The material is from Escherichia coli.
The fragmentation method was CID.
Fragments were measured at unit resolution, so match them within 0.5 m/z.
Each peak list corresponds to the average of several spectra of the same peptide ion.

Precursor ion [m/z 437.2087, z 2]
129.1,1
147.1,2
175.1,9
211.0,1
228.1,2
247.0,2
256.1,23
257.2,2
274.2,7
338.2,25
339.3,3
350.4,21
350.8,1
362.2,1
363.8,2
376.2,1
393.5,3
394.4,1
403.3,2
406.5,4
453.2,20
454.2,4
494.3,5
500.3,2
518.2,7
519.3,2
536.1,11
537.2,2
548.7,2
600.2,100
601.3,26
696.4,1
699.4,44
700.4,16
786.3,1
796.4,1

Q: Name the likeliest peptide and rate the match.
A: SSVFDYR
ID confidence: 0.99

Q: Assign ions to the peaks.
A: 147.1 is a2, 175.1 is b2 or y1, 256.1 is b3-H2O, 274.2 is b3, 338.2 is y2, 350.4 is y5^2, 453.2 is y3, 454.2 is y3+i, 518.2 is b5-H2O, 519.3 is b5-H2O+i, 536.1 is b5, 537.2 is b5+i, 600.2 is y4, 601.3 is y4+i, 699.4 is y5, 700.4 is y5+i

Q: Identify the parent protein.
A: AsmA family protein YhjG (yhjG, P37645), residues 320 to 326.

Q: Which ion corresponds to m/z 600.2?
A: The ion at m/z 600.2 is y4, corresponding to the last 4 residues (FDYR), charge 1+.